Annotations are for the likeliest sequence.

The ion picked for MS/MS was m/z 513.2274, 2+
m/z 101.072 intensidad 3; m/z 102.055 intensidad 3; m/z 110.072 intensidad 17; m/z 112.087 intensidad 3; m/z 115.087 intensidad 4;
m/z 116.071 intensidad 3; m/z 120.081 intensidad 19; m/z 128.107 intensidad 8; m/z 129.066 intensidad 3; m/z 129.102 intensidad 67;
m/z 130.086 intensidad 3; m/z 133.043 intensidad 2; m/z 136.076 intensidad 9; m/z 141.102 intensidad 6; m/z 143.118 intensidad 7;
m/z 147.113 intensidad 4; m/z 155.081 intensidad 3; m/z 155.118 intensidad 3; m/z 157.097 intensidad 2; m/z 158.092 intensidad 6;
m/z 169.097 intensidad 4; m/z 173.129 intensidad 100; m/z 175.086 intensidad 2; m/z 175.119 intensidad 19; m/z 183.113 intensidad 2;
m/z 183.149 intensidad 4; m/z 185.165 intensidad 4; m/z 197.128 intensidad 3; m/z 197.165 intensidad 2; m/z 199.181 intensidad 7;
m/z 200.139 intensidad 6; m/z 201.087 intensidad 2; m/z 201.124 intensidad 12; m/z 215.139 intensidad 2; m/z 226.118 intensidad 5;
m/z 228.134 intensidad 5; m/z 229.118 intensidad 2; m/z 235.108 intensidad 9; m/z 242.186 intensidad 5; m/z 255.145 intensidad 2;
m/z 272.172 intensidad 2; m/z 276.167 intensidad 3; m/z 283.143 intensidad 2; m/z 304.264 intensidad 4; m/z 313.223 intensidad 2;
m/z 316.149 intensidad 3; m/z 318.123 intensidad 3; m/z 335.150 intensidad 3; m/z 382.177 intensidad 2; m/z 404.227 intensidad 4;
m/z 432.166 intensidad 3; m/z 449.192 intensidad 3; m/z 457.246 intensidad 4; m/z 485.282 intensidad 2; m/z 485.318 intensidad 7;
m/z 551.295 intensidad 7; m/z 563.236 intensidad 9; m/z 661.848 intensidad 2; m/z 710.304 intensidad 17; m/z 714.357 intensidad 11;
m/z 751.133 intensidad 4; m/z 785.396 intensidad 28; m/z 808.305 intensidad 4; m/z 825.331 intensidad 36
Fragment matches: immonium R-NH3 = 112.09, immonium F = 120.08, immonium C(cam) = 133.04, y1-NH3 = 158.09, a2 = 173.13, y1 = 175.12, b2-H2O = 183.11, b2 = 201.12, internal-ID = 229.12, b3 = 316.15, y2-NH3 = 318.12, y2 = 335.15, y3-NH3 = 432.17, y3 = 449.19, y4 = 563.24, y5 = 710.30, y6-NH3 = 808.31, y6 = 825.33
Peptide matches:
1. SIDFNNC[Carbamidomethyl]R, 0.99
Modified residues: carbamidomethylation on C7
Theoretical neutral mass: 1024.4396 Da
Precursor error: +0.6 ppm
Explained intensity: 45%
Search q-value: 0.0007
Stretches of unproven order: S1-I2

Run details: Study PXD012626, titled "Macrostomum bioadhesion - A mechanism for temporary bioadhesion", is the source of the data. The material is from Macrostomum lignano. Experimental condition: strain: DV1. The enzyme used for digestion was trypsin. Instrument: Q Exactive, HCD.